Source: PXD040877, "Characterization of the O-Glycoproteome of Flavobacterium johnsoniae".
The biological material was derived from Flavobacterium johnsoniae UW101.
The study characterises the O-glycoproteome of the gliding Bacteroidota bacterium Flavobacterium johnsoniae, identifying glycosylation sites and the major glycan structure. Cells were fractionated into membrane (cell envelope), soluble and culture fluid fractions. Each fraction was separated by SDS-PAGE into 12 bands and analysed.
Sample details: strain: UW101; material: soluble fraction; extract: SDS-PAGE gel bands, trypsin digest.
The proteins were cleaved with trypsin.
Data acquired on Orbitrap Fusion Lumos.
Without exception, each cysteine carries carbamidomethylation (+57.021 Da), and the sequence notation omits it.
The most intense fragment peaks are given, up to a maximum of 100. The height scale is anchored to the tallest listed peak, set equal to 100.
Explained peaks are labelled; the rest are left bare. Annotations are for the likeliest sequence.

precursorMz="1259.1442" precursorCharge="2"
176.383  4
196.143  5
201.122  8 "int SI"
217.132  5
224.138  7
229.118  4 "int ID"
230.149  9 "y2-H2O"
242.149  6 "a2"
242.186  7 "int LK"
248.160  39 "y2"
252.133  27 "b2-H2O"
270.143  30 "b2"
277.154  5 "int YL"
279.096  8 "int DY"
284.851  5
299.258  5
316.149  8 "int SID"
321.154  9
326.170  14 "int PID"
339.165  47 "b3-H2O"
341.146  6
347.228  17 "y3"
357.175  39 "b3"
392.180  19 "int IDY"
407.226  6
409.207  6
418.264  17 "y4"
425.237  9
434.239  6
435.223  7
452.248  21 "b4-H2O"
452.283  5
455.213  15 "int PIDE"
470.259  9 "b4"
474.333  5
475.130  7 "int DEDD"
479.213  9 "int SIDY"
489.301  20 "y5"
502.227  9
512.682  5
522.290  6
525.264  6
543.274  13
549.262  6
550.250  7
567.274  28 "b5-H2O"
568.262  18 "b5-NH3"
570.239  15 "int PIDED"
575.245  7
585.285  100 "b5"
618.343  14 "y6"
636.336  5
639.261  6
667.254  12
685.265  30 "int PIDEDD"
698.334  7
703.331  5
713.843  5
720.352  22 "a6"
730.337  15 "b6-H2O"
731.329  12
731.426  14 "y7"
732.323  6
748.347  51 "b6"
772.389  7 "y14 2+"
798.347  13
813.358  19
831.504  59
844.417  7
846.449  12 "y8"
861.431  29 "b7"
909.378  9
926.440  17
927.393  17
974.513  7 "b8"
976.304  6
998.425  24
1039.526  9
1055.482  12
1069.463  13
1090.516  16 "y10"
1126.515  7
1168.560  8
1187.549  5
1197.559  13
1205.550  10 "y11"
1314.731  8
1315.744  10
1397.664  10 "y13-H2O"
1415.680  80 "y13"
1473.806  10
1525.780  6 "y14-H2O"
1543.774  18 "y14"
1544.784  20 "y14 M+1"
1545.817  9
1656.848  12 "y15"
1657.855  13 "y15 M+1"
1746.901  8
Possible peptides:
  (ac)-LNSIDYLLKPIDEDDLEAAVTK, 90%
Modified residues: acetylation on the N-terminus; Precursor mass error: -6.3 ppm; Share of listed intensity explained: 66%; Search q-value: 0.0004; Protein match: Two component transcriptional regulator, LytTR family (Fjoh_4908, A5FA59); Residues: 90-111